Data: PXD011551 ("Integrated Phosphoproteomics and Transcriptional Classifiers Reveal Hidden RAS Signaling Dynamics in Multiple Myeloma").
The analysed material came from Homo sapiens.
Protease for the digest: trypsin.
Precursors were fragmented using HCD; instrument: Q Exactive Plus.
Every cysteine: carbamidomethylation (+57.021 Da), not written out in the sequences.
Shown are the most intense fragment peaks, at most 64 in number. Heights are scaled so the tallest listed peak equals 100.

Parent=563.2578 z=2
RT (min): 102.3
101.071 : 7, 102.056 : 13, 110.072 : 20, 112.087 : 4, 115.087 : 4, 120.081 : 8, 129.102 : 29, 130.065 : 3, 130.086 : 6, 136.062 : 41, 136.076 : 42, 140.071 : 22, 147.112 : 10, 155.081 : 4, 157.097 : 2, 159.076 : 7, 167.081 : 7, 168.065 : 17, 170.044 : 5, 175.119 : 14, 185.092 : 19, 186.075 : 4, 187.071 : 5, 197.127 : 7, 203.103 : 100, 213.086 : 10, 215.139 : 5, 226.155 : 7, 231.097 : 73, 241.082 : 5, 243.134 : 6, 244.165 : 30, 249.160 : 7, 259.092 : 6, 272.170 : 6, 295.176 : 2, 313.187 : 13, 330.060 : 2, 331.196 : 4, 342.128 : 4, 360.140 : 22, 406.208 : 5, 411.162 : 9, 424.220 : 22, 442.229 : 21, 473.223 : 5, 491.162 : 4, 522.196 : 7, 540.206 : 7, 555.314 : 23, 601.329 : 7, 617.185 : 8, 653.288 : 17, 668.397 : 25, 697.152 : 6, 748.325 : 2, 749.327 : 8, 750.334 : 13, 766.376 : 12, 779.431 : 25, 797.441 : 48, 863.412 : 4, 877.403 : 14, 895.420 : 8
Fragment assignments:
  102.056 imm. E
  129.102 y1-H2O
  130.086 y1-NH3
  147.112 y1
  203.103 a2
  213.086 b2-H2O
  215.139 internal-EL-CO
  226.155 y2-H2O
  231.097 b2
  241.082 internal-EE-H2O
  243.134 internal-EL
  244.165 y2
  259.092 internal-EE
  313.187 y3-H3PO4
  342.128 b3-H2O
  360.140 b3
  411.162 y3
  442.229 y4-H3PO4
  473.223 b4
  522.196 y4-H2O
  540.206 y4
  555.314 y5-H3PO4
  653.288 y5
  668.397 y6-H3PO4
  766.376 y6
  797.441 y7-H3PO4
  877.403 y7-H2O
  895.420 y7
Likeliest peptide: TEELIES(+79.97)PK [99%]
PTMs: phosphorylation on S7; Molecular formula: C45H77N10O21P; Mass error: +0.7 ppm; Matched intensity: 59%; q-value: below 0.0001; Protein: Protein SCAF11 (SCAF11, Q99590); Protein positions: 602-610; Precursor neutral mass: 1124.501 Da